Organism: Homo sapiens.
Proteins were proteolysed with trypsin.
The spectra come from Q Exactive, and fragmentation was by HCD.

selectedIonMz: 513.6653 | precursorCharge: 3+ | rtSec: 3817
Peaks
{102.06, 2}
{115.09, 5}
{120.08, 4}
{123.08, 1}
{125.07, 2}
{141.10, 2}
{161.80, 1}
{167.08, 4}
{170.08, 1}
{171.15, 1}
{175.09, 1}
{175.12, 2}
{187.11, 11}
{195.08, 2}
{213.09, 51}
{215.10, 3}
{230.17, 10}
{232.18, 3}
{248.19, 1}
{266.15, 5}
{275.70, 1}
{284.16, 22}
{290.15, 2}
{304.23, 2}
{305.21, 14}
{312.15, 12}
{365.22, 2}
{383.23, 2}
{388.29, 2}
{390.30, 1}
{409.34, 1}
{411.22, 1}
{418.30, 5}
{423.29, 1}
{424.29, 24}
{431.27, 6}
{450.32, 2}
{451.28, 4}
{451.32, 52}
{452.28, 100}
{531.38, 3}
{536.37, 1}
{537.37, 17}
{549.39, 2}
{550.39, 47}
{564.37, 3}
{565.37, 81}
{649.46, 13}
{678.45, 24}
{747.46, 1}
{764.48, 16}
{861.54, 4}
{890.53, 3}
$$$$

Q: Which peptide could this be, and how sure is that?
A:
* [TMTpro]-FIIPN[Deamidated]VVK[TMTpro] - 99%

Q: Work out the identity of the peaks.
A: Imm-F 120.08, int N[Deamidated]V-CO 187.11, int PN[Deamidated] 213.09, int N[Deamidated]V 215.10, y2++ 275.70, intact tag 305.21, int PN[Deamidated]V 312.15, int PN[Deamidated]VV 411.22, a1 424.29, y5++ 431.27, y1 451.32, b1 452.28, a2 537.37, y2 550.39, b2 565.37, y3 649.46, b3 678.45, y4-NH3 747.46, y4 764.48, y5 861.54, b5 890.53

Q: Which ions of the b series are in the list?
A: b1, b2, b3 and b5.